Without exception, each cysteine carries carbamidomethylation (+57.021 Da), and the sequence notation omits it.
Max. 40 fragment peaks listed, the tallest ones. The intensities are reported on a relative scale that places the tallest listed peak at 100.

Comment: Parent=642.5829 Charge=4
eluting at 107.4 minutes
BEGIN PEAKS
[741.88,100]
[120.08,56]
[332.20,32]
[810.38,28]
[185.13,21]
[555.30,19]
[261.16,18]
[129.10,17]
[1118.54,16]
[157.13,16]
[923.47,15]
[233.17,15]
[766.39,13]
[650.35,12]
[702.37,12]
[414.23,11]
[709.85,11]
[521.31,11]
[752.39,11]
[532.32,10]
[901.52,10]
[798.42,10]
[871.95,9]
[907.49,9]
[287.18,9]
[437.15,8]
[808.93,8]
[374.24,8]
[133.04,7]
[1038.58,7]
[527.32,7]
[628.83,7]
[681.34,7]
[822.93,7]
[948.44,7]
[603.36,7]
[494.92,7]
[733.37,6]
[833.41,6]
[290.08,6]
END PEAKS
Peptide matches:
- RIGNNFMDGLKDGIILCEFINK (confidence 99%)
PTMs: only the fixed ones; Elemental formula: C113H183N31O33S2; Precursor mass error: -0.4 ppm; Share of listed intensity explained: 50%; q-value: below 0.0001; Source protein: Calponin-1 (Cnn1, Q08091); Location: 45-66; Precursor neutral mass: 2566.302 Da; Residues whose order the peaks leave open: R1-N5, G9-L10, K11-D12, N21-K22
Marked peaks: 261.16 (y2+), 374.24 (y3+), 521.31 (y4+), 650.35 (y5+), 810.38 (y6+), 923.47 (y7+), 555.30 (b5+), 702.37 (b6+), 833.41 (b7+), 948.44 (b8+), 1118.54 (b10+), 681.34 (b12++), 709.85 (b13++), 766.39 (b14++), 822.93 (b15++), 129.10 (y1-H2O+), 290.08 (internal CE), 414.23 (internal DGLK), 437.15 (internal CEF), 120.08 (Imm-F), 133.04 (Imm-C(cam))
Likely interfering peptide: LAFIPESMHNALAPIFR, 3+, precursor 643.02. Ions: 185.13 (b2+), 332.20 (b3+), 532.32 (y4+), 603.36 (y5+), 901.52 (y8+), 1038.58 (y9+)

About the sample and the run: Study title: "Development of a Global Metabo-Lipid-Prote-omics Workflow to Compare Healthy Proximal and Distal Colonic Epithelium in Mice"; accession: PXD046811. The specimen is from Mus musculus. Conditions of this sample: genotype: wild type; health: healthy. Proteins were proteolysed with trypsin. Instrument: Q Exactive HF-X, HCD.